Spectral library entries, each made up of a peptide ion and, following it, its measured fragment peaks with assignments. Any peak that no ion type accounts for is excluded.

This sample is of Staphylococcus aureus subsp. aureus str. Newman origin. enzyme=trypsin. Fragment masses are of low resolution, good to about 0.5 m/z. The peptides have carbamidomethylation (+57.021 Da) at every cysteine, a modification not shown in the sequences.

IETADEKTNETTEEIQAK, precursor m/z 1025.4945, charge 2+
346.3 69 y3
459.4 144 y4
512.3 83 b5-H2O
530.3 82 b5
588.5 121 y5
641.5 86 b6-H2O
659.3 66 b6
696.5 94 y12++
717.6 83 y6
752.1 364 y13-H2O++
761.1 232 y13++
787.5 212 b7
796.5 128 b14++
818.5 317 y7 or y14++
854.1 174 y15++
888.5 186 b8
895.7 404 y16-H2O++
904.6 999 y16++
919.6 334 y8
960.2 133 y17-H2O++
1048.7 88 y9
1131.7 288 b10
1162.8 496 y10
1163.7 193 y10 iso1
1245.7 73 y11-H2O
1263.7 870 y11
1264.8 228 y11 iso1
1315.8 71 b12-H2O
1373.7 62 y12-H2O
1391.8 570 y12
1392.9 128 y12 iso1
1462.9 178 b13
1521.0 295 y13
1522.0 137 y13 iso1
1573.8 81 b14-H2O
1635.9 124 y14
1687.9 139 b15-NH3
1704.8 233 b15
1706.0 95 b15 iso1
1815.8 70 b16-NH3
1833.0 110 b16
1834.0 95 b16 iso1
Assignment confidence: high, 99%